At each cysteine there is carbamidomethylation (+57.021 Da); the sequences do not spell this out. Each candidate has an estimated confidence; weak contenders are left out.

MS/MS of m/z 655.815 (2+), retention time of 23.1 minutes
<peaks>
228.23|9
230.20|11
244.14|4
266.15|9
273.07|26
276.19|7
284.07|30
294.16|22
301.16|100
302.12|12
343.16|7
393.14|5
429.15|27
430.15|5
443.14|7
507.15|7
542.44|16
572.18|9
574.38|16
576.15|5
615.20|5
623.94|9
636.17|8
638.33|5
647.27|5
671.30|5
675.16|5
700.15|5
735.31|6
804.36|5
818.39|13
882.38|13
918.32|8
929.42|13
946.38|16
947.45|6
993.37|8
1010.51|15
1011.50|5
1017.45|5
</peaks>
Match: YHQFVENVM[+15.9949]K (0.99)
PTMs: oxidation on M9 | Calculated mass: 1309.6125 Da | Share of listed intensity explained: 60% | Cleavages seen: 8 of 9 | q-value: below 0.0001 | From protein: NADPH-dependent reductase BacG (bacG, P39644) | Organism: Bacillus subtilis | Order taken from the database: M9-K10
Explained peaks: y2 = 294.16 | y3 = 393.14 | y4 = 507.15 | y5 = 636.17 | y6 = 735.31 | y7 = 882.38 | y8 = 1010.51 | y9^2 = 574.38 | b2 = 301.16 | b3 = 429.15 | b4 = 576.15 | b5 = 675.16 | b6 = 804.36 | b7 = 918.32 | b8 = 1017.45 | y2-18 = 276.19 | y8-17 = 993.37 | a2 = 273.07 | b3 13C = 430.15 | y8 13C = 1011.50

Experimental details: This sample is of Bacillus subtilis subsp. subtilis NCIB 3610 = ATCC 6051 = DSM 10 origin. Sample conditions: strain: NCIB 3610; material: pellicle biofilm cells; time: 32 h. The proteins underwent trypsin digestion. Spectra were acquired by HCD fragmentation. Low-resolution MS/MS; allow 0.5 m/z on fragment masses.